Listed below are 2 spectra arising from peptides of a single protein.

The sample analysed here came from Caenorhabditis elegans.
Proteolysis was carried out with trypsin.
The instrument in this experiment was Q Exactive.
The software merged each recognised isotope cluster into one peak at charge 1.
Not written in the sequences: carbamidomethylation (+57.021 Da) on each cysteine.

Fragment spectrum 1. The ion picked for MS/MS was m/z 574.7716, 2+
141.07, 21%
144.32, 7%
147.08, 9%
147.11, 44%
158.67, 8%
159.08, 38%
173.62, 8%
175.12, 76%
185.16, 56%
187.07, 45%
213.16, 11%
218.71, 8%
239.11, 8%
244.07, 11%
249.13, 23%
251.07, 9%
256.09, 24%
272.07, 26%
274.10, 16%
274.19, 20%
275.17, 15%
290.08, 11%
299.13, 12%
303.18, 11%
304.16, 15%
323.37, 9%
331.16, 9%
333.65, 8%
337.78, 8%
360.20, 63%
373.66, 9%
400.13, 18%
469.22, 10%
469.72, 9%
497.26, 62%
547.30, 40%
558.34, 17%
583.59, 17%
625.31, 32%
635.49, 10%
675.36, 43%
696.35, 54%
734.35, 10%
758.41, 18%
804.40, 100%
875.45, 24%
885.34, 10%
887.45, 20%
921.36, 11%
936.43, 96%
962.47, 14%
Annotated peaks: y1 175.12 | y2 274.19 | y4 547.30 | y5 675.36 | y6 804.40 | y7 875.45 | y8 962.47 | b2 187.07 | b3 274.10 | b3-H2O 256.09 | a2 159.08
Rank 1: ADSAEQCLVR
Estimated confidence: near certain, 99%

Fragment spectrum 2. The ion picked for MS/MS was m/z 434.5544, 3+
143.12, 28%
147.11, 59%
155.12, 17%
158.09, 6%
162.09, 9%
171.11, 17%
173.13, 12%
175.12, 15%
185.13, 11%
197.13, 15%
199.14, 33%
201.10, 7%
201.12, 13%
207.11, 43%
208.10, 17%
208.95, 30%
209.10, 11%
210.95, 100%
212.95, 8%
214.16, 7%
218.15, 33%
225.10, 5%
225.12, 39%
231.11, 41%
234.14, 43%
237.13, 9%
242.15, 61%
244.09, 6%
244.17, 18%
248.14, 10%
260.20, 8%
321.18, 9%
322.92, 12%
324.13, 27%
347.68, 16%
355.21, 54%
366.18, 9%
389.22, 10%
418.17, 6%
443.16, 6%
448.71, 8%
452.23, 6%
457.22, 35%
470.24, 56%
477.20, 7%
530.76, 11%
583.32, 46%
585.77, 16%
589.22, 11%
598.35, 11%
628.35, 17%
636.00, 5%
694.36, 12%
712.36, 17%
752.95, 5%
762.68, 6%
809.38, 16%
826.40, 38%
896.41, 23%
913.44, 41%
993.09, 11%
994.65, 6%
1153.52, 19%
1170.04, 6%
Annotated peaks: y1 147.11 | y2 218.15 | y3 355.21 | y4 470.24 | y5 583.32 | y6 712.36 | y7 826.40 | y8 913.44 | y8++ 457.22 | y9++ 530.76 | b2 242.15 | b3 389.22 | y2-NH3 201.12 | y4-H2O 452.23 | y6-H2O 694.36 | y6-H2O++ 347.68 | y7-NH3 809.38 | y8-NH3 896.41 | y8-NH3++ 448.71 | b2-NH3 225.12 | a2 214.16 | int. HA 209.10 | int. NE 244.09 | int. DHA 324.13 | int. LDH 366.18
Rank 1: LQFSNELDHAK
Estimated confidence: near certain, 99%

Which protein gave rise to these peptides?
Myosin-2 (myo-2, P12845).